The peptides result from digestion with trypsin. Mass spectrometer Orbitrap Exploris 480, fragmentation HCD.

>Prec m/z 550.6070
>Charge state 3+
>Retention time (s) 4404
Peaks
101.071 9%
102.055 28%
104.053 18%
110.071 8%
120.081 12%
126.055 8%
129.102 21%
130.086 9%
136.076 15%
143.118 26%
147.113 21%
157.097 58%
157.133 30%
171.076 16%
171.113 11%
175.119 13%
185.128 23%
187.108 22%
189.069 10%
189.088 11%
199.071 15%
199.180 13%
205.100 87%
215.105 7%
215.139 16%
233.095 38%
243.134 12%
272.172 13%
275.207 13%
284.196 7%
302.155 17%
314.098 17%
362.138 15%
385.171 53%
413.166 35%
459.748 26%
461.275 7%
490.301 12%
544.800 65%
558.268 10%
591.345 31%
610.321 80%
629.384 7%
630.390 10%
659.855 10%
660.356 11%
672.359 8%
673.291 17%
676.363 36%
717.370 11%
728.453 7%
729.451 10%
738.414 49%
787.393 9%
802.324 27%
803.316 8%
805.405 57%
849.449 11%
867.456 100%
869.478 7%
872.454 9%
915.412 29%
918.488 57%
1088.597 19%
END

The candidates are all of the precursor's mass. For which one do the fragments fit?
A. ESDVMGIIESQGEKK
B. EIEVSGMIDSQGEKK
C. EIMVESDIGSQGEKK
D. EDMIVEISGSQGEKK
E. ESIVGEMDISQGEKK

Selected: A, ESDVMGIIESQGEKK. The matched b and y ions number 12 for A, 6 for B, 5 for C, 4 for D and 5 for E.

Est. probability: 99%
Labelled peaks: 101.071 is imm(Q), 102.055 is a1, 104.053 is imm(M), 129.102 is y1-H2O, 130.086 is y1-NH3, 147.113 is y1, 189.088 is a2, 199.071 is b2-H2O, 275.207 is y2, 284.196 is internal GII, 302.155 is internal MGI, 314.098 is b3-H2O, 413.166 is b4-H2O, 459.748 is y8(2+), 461.275 is y4, 544.800 is y10(2+), 610.321 is y11(2+), 659.855 is y12(2+), 660.356 is y12(2+) isotope, 676.363 is y6, 717.370 is y13(2+), 787.393 is y7-H2O, 805.405 is y7, 918.488 is y8, 1088.597 is y10
Another precursor seems to contribute: TMEFTTLTR, 2+, precursor 550.28. Ions: 175.119 is y1, 233.095 is b2, 362.138 is b3, 490.301 is y4, 591.345 is y5, 738.414 is y6, 867.456 is y7